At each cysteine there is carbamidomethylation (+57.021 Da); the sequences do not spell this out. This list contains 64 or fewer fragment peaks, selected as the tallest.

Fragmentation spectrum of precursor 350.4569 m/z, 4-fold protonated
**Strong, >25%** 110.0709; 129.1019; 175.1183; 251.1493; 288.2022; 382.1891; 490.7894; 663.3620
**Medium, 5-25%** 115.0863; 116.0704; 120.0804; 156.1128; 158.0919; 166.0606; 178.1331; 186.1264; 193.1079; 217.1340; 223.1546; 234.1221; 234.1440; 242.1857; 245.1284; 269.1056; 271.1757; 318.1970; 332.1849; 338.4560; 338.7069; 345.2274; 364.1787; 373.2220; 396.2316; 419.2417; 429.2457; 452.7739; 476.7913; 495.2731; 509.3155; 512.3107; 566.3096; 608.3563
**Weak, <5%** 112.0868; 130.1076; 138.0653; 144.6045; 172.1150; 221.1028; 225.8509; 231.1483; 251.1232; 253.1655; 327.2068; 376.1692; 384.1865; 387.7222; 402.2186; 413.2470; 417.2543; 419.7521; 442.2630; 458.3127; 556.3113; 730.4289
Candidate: LHMILKPFMLR (confidence 99%)
Mods: none
Molecular formula: C66H111N17O12S2
Calculated monoisotopic mass: 1397.8040 Da
Share of listed intensity explained: 71%
Backbone bonds with an ion: 10 of 10
Protein: Chromatin-remodeling ATPase INO80 (INO80, Q9ULG1)
Position in protein: 735-745
Neutral mass: 1397.798 Da
Residues the ladder does not order: none
Peak identities: imm H (110.0709), imm R-NH3 (112.0868), imm F (120.0804), y2++ (144.6045), y1-NH3 (158.0919), y1 (175.1183), internal MI-CO (217.1340), a2 (223.1546), internal LK (242.1857), internal MI (245.1284), b2 (251.1493), internal HM (269.1056), y2-NH3 (271.1757), y2 (288.2022), y5++ (332.1849), b3-H2O (364.1787), internal KPF (373.2220), internal PFM (376.1692), b3 (382.1891), y6-NH3++ (387.7222), y6++ (396.2316), y3-NH3 (402.2186), b7++ (417.2543), y3 (419.2417), y10+++ (429.2457), y7++ (452.7739), b8++ (490.7894), b4 (495.2731), y8++ (509.3155), b9++ (556.3113), y4 (566.3096), b5 (608.3563), y5 (663.3620)

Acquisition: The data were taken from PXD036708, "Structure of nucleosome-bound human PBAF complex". Sample source (organism): Homo sapiens. Sample conditions: strain: Expi293F; material: purified recombinant PBAF complex bound to acetylated nucleosome; treatment: DSS cross-linking with ADP-BeF3. The peptides result from digestion with trypsin. The fragmentation method was HCD, and the measurements were made on Q Exactive.